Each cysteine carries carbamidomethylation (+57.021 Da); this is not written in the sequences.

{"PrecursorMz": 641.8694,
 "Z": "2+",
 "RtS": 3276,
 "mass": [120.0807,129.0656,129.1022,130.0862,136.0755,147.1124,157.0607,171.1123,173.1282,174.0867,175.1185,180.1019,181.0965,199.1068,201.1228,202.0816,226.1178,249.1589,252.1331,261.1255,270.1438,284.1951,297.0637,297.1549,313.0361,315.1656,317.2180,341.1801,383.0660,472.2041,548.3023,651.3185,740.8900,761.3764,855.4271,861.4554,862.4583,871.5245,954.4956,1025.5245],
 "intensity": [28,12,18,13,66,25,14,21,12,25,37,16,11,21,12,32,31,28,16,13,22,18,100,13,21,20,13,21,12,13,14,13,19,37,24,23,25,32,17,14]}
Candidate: PTAAAPIISSVQK [99%]
Precursor mass error: -3.9 ppm; Organism: Homo sapiens
Ions assigned: 129.10 y1-H2O, 130.09 y1-NH3, 147.11 y1, 171.11 a2, 181.10 b2-H2O, 199.11 b2, 252.13 b3-H2O, 270.14 b3, 297.15 internal SVQ-H2O, 315.17 internal SVQ, 341.18 b4, 548.30 y5, 871.52 y8

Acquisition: Sample species: Homo sapiens. Sample conditions: strain: hTERT ipn02.3 2lambda Schwann cell line; material: cultured Schwann cells; genotype: NF2 knockout; clone: NF2 knockout clone 3; medium: DMEM with 10% fetal bovine serum; extract: multiplexed kinase inhibitor bead (MIB) enrichment. Peptides were generated by digestion with trypsin. Recorded with HCD fragmentation (instrument: Q Exactive HF).